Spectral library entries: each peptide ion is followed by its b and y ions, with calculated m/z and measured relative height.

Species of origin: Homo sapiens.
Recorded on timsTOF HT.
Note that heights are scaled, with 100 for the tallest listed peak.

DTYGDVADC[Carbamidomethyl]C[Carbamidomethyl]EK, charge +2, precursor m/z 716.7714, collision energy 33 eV
276.155; 47 y2
552.194; 100 b5
596.217; 31 y4
651.262; 30 b6
711.244; 45 y5
722.299; 69 b7
782.281; 21 y6
881.349; 41 y7
996.376; 24 y8
997.357; 24 b9
1053.398; 36 y9
1216.461; 69 y10

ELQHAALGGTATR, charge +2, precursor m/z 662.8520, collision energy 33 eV
347.204; 80 y3
508.251; 100 b4
562.294; 67 y6
579.289; 85 b5
650.326; 35 b6
675.378; 27 y7
746.416; 54 y8
817.453; 41 y9
820.431; 68 b8
954.512; 49 y10

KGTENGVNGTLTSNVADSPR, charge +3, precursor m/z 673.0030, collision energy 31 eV
272.172; 80 y2
359.204; 47 y3
473.733; 72 y9²⁺
474.231; 59 y4
479.733; 67 b10²⁺
530.257; 18 b5
530.275; 79 y10²⁺
536.275; 37 b11²⁺
545.268; 55 y5
586.799; 57 b12²⁺
587.278; 27 b6
644.336; 100 y6
686.347; 51 b7
687.336; 51 b14²⁺
736.871; 29 b15²⁺
758.379; 24 y7
800.390; 42 b8
801.398; 16 y16²⁺
845.411; 52 y8
857.411; 41 b9
946.459; 50 y9
958.459; 21 b10
1059.543; 29 y10
1071.543; 44 b11
1172.591; 16 b12

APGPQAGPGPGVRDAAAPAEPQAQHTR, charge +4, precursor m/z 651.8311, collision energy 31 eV
419.220; 83 y7²⁺
700.357; 100 b16²⁺
735.876; 84 b17²⁺
740.380; 72 y6
837.433; 54 y7
966.475; 37 y8

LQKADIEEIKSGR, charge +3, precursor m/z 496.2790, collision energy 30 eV
232.140; 55 y2
319.172; 51 y3
447.267; 31 y4
559.296; 100 y10²⁺
560.352; 31 y5
623.344; 72 y11²⁺
628.348; 48 b11²⁺
689.394; 46 y6
798.436; 33 b7
818.437; 88 y7
931.521; 26 y8
1046.548; 48 y9
1117.585; 67 y10

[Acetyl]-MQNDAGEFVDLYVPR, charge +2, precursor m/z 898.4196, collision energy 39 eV
272.172; 100 y2
371.240; 61 y3
531.187; 73 b4
534.303; 38 y4
602.224; 41 b5
647.388; 19 y5
659.245; 42 b6
762.414; 26 y6
788.288; 25 b7
861.483; 41 y7
935.356; 35 b8
1008.551; 28 y8
1034.425; 93 b9
1137.594; 27 y9
1194.615; 18 y10
1262.536; 34 b11
1265.652; 77 y11
1380.679; 39 y12
1425.599; 28 b12
1494.722; 20 y13

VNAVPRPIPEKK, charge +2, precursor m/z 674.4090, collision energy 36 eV
214.119; 73 b2
275.208; 100 y2
285.156; 77 b3
501.303; 75 y4
637.378; 79 b6
847.515; 93 b8
867.541; 62 y7
964.594; 24 y8
1073.610; 33 b10
1134.699; 29 y10
1201.705; 64 b11

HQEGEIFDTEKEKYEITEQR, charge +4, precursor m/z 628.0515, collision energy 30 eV
395.167; 75 b3
533.268; 32 y4
581.231; 97 b5
598.301; 90 y9²⁺
646.352; 100 y5
662.349; 38 y10²⁺
694.315; 48 b6
726.870; 91 y11²⁺
775.394; 15 y6
777.394; 20 y12²⁺
834.907; 32 y13²⁺
841.384; 14 b7
908.442; 45 y14²⁺
956.411; 33 b8

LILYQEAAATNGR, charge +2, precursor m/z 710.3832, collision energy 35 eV
340.259; 50 b3
346.183; 57 y3
447.231; 44 y4
503.323; 41 b4
518.268; 28 y5
589.305; 100 y6
631.381; 39 b5
660.342; 82 y7
760.424; 22 b6
789.385; 15 y8
902.498; 45 b8
917.444; 26 y9
1080.507; 49 y10
1193.591; 31 y11